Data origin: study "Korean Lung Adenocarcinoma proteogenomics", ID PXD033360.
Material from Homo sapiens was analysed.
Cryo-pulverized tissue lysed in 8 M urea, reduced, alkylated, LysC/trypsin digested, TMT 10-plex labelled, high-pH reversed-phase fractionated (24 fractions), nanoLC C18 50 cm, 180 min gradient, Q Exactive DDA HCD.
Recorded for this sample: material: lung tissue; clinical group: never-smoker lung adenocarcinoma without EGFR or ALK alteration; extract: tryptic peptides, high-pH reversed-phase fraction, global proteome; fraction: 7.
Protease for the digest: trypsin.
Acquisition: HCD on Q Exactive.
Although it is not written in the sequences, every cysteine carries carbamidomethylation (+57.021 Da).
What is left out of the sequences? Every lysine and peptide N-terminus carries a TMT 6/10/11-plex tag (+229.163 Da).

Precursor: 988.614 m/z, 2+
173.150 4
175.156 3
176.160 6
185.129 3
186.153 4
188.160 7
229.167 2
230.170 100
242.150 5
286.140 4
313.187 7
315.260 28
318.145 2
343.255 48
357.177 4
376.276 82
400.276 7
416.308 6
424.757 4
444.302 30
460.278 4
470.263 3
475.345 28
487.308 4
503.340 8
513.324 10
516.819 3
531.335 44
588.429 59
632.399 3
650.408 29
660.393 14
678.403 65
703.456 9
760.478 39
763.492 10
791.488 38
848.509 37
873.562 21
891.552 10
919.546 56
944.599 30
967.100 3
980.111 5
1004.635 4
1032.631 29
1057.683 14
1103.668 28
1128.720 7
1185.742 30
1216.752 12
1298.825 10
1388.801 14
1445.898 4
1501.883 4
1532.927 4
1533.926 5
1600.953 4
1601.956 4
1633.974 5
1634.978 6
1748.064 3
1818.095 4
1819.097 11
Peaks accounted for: 185.129 (int. AI), 230.170 (intact tag), 242.150 (int. IGA), 286.140 (int. IGD), 313.187 (int. GAIA), 315.260 (a1+), 343.255 (b1+), 357.177 (int. AIGD), 376.276 (y1+), 416.308 (a2+), 444.302 (b2+), 475.345 (y2+), 503.340 (a3+), 513.324 (b3-H2O+), 531.335 (b3+), 588.429 (y3+), 650.408 (a4+), 660.393 (b4-H2O+), 678.403 (b4+), 703.456 (y4+), 760.478 (y5+), 763.492 (a5+), 791.488 (b5+), 848.509 (b6+), 873.562 (y6+), 891.552 (a7+), 919.546 (b7+), 944.599 (y7+), 1004.635 (a8+), 1032.631 (b8+), 1057.683 (y8+), 1103.668 (b9+), 1128.720 (y9+), 1185.742 (y10+), 1216.752 (b10+), 1298.825 (y11+), 1388.801 (b12+), 1445.898 (y12+), 1501.883 (b13+), 1532.927 (y13+), 1533.926 (y13+ isotope), 1600.953 (b14+), 1601.956 (b14+ isotope), 1633.974 (y14+), 1634.978 (y14+ isotope)
Call: LTSFIGAIAIGDLVK
Certainty: high, 99%
Chemical formula: C87[13C]8H160N18[15N]2O24 | Monoisotopic mass: 1975.2123 Da | Matched intensity: 93% | Backbone bonds with an ion: 14 of 14 | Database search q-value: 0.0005 | Source protein: T-complex protein 1 subunit beta (CCT2, P78371) | Protein positions: 26-40 | Species: Homo sapiens